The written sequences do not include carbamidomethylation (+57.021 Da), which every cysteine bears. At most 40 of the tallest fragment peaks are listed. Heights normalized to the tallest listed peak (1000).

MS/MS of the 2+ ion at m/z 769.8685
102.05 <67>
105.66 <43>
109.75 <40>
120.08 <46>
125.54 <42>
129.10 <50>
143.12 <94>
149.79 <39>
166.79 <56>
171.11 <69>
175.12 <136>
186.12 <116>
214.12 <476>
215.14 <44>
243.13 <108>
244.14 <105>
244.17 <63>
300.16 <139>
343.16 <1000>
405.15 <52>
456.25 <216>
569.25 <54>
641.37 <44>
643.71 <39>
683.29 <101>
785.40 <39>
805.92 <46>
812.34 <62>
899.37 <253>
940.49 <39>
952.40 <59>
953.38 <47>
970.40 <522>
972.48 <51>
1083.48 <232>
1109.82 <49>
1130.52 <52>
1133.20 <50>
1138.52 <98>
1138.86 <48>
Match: [Carbamyl]-GLELIASENFCSR
Chance of being right: 0.99
Also possible: n/a
Mods: carbamylation on the N-terminus | Elemental formula: C64H103N19O23S | Calculated mass: 1537.7195 Da | Cleavages seen: 9 of 12 | Protein match: Serine hydroxymethyltransferase, mitochondrial (SHMT2, P34897) | Position in protein: 70-82 | Species: Homo sapiens | Residues the ladder does not order: G1-L2, F10-S12
Interpreted peaks:
102.05 <67> "immonium E"
105.66 <43> "?"
109.75 <40> "?"
120.08 <46> "immonium F"
125.54 <42> "?"
129.10 <50> "?"
143.12 <94> "?"
149.79 <39> "?"
166.79 <56> "?"
171.11 <69> "?"
175.12 <136> "y1"
186.12 <116> "a2"
214.12 <476> "b2"
215.14 <44> "int LE-CO"
243.13 <108> "int LE"
244.14 <105> "y2-H2O"
244.17 <63> "?"
300.16 <139> "?"
343.16 <1000> "b3"
405.15 <52> "y3-NH3"
456.25 <216> "b4"
569.25 <54> "y4"
641.37 <44> "?"
643.71 <39> "?"
683.29 <101> "y5"
785.40 <39> "?"
805.92 <46> "?"
812.34 <62> "y6"
899.37 <253> "y7"
940.49 <39> "?"
952.40 <59> "?"
953.38 <47> "y8-NH3"
970.40 <522> "y8"
972.48 <51> "?"
1083.48 <232> "y9"
1109.82 <49> "?"
1130.52 <52> "?"
1133.20 <50> "?"
1138.52 <98> "?"
1138.86 <48> "?"

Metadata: The sample under study is from Homo sapiens. Conditions of this sample: clinical group: histologically normal; time: adult; material: monocytes; extract: basic reversed-phase peptide fractionation; method: basic reversed-phase fractionation, LTQ Orbitrap Velos; fraction: 12. Enzymatic digestion was performed using trypsin. Note that fragmentation was by HCD.